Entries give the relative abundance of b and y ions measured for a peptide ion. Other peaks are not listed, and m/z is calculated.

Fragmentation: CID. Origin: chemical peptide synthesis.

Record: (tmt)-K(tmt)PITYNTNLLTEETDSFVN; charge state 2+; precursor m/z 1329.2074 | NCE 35
587.428		31 <b1>,
682.304		1 <y6>,
752.450		29 <b9²⁺>,
797.565		10 <b3>,
808.992		24 <b10²⁺>,
811.347		1 <y7>,
859.516		10 <b11²⁺>,
898.613		7 <b4>,
924.038		9 <b12²⁺>,
988.559		20 <b13²⁺>,
1039.083		10 <b14²⁺>,
1041.437		1 <y9>,
1061.676		10 <b5>,
1096.596		100 <b15²⁺>,
1140.112		44 <b16²⁺>,
1175.719		11 <b6>,
1213.646		17 <b17²⁺>,
1263.181		88 <b18²⁺>,
1276.767		8 <b7>,
1390.809		13 <b8>,
1503.894		24 <b9>,
1616.978		32 <b10>,
1718.025		10 <b11>,
1847.068		9 <b12>,
1976.110		5 <b13>

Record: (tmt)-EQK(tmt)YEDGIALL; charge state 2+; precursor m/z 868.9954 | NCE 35
359.213		2 <b1>,
568.821		7 <b5²⁺>,
625.863		54 <y9²⁺>,
654.845		20 <b7²⁺>,
711.387		24 <b8²⁺>,
746.906		100 <b9²⁺>,
803.448		77 <b10²⁺>,
844.529		1 <b3>,
1007.593		2 <b4>,
1136.635		1 <b5>,
1251.662		3 <b6>,
1421.768		1 <b8>

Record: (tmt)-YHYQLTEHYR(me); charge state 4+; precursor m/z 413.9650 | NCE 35
189.135		9 <y1>,
245.132		41 <y3²⁺>,
265.650		39 <b2²⁺>,
309.653		4 <y4²⁺>,
320.835		1 <y7³⁺>,
347.182		16 <b3²⁺>,
352.198		78 <y2>,
360.177		13 <y5²⁺>,
375.189		57 <y8³⁺>,
393.234		34 <b1>,
416.719		3 <y6²⁺>,
420.876		2 <y9³⁺>,
434.554		18 <b8³⁺>,
467.753		28 <b5²⁺>,
480.749		19 <y7²⁺>,
489.257		37 <y3>,
518.277		10 <b6²⁺>,
530.292		100 <b2>,
562.280		56 <y8²⁺>,
582.798		24 <b7²⁺>,
618.299		15 <y4>,
651.327		4 <b8²⁺>,
693.356		11 <b3>,
719.347		15 <y5>,
821.414		3 <b4>,
832.431		10 <y6>,
934.498		1 <b5>

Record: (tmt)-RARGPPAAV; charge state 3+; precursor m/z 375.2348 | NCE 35
118.086		10 <y1>,
189.123		9 <y2>,
307.208		5 <b3²⁺>,
335.719		12 <b4²⁺>,
357.213		10 <y4>,
432.772		3 <b6²⁺>,
454.266		46 <y5>,
457.308		1 <b2>,
468.290		65 <b7²⁺>,
503.809		100 <b8²⁺>

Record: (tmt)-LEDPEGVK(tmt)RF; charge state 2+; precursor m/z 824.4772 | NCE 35
343.254		4 <b1>,
418.271		4 <y5²⁺>,
472.297		8 <b2>,
531.319		45 <y7²⁺>,
587.324		97 <b3>,
588.832		17 <y8²⁺>,
663.887		1 <b8²⁺>,
679.445		2 <y3>,
741.938		10 <b9²⁺>,
813.419		5 <b5>,
835.535		12 <y5>,
1061.630		100 <y7>,
1176.657		4 <y8>,
1305.700		2 <y9>

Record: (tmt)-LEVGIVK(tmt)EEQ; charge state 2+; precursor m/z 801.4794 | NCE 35
343.254		22 <b1>,
472.297		60 <b2>,
487.790		2 <y6²⁺>,
516.300		1 <y7²⁺>,
565.835		3 <y8²⁺>,
571.365		38 <b3>,
599.402		70 <b7²⁺>,
628.387		25 <b4>,
630.356		8 <y9²⁺>,
663.924		68 <b8²⁺>,
728.445		100 <b9²⁺>,
741.471		36 <b5>,
762.419		34 <y4>,
840.539		22 <b6>,
861.488		31 <y5>,
974.572		12 <y6>,
1031.593		61 <y7>,
1130.662		36 <y8>,
1197.797		2 <b7>,
1259.704		34 <y9>,
1326.840		1 <b8>

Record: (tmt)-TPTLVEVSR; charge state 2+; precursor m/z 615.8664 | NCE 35
175.119		2 <y1>,
245.635		4 <y4²⁺>,
262.151		1 <y2>,
331.218		32 <b1>,
361.219		20 <y3>,
490.262		3 <y4>,
529.318		4 <b3>,
589.330		5 <y5>,
642.402		14 <b4>,
702.414		4 <y6>,
741.471		15 <b5>,
803.462		3 <y7>,
870.513		39 <b6>,
900.515		100 <y8>,
969.582		11 <b7>,
1056.614		10 <b8>

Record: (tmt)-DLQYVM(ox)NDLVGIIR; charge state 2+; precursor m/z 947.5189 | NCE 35
345.197		29 <b1>,
458.281		14 <b2>,
586.340		43 <b3>,
749.403		43 <b4>,
785.488		43 <y7>,
848.472		43 <b5>,
899.531		14 <y8>,
1046.566		100 <y9>

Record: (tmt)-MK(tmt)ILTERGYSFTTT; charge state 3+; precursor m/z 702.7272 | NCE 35
221.113		3 <y2>,
359.738		12 <b2²⁺>,
361.211		3 <b1>,
416.280		10 <b3²⁺>,
472.822		10 <b4²⁺>,
523.346		7 <b5²⁺>,
581.772		1 <y10²⁺>,
587.867		17 <b6²⁺>,
665.918		12 <b7²⁺>,
694.428		2 <b8²⁺>,
718.469		1 <b2>,
776.346		15 <y7>,
819.476		30 <b10²⁺>,
831.553		1 <b3>,
873.485		10 <y13²⁺>,
893.010		59 <b11²⁺>,
932.447		7 <y8>,
943.534		100 <b12²⁺>,
944.637		23 <b4>,
994.058		31 <b13²⁺>,
1061.490		2 <y9>,
1162.537		8 <y10>,
1174.727		2 <b6>,
1275.622		5 <y11>,
1388.706		2 <y12>

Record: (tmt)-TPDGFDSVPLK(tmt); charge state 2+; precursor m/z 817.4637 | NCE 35
331.218		22 <b1>,
376.276		24 <y1>,
489.360		3 <y2>,
543.298		68 <b3>,
586.413		100 <y3>,
600.319		3 <b4>,
652.358		6 <y10²⁺>,
685.481		6 <y4>,
747.387		6 <b5>,
772.513		60 <y5>,
862.414		53 <b6>,
887.540		8 <y6>,
949.446		11 <b7>,
1034.608		2 <y7>,
1048.515		30 <b8>,
1091.630		61 <y8>,
1145.568		2 <b9>,
1206.657		2 <y9>,
1258.652		8 <b10>,
1303.710		41 <y10>

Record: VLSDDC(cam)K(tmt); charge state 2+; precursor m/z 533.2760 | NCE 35
213.160		19 <b2>,
300.192		11 <b3>,
376.276		34 <y1>,
383.684		2 <y4²⁺>,
415.219		9 <b4>,
427.200		85 <y5²⁺>,
483.742		19 <y6²⁺>,
536.306		3 <y2>,
651.333		21 <y3>,
690.276		5 <b6>,
766.360		20 <y4>,
853.392		100 <y5>

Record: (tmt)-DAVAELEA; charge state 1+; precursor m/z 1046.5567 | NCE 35
345.197		10 <b1>,
416.234		15 <b2>,
515.303		29 <b3>,
532.261		2 <y5>,
586.340		26 <b4>,
715.382		93 <b5>,
828.466		77 <b6>,
957.509		100 <b7>

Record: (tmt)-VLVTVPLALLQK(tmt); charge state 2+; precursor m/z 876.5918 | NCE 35
329.239		12 <b1>,
376.276		51 <y1>,
442.323		21 <b2>,
457.815		4 <y6²⁺>,
504.334		9 <y2>,
506.342		1 <y7²⁺>,
541.391		25 <b3>,
606.400		6 <y9²⁺>,
617.418		13 <y3>,
642.439		37 <b4>,
655.934		3 <y10²⁺>,
712.476		4 <y11²⁺>,
730.502		12 <y4>,
741.507		68 <b5>,
801.540		32 <y5>,
838.560		12 <b6>,
914.624		6 <y6>,
951.644		9 <b7>,
1011.676		100 <y7>,
1022.681		6 <b8>,
1110.745		13 <y8>,
1135.765		3 <b9>,
1211.792		22 <y9>,
1248.849		9 <b10>,
1310.861		12 <y10>,
1376.908		31 <b11>,
1423.945		12 <y11>

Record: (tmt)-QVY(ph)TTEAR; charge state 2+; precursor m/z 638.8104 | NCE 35
246.156		76 <y2>,
289.151		1 <y5²⁺>,
358.229		32 <b1>,
375.199		11 <y3>,
410.665		1 <y6²⁺>,
457.297		16 <b2>,
476.246		8 <y4>,
577.294		22 <y5>,
700.327		13 <b3>,
801.375		12 <b4>,
820.324		16 <y6>,
902.422		21 <b5>,
919.392		38 <y7>,
1031.465		100 <b6>,
1102.502		37 <b7>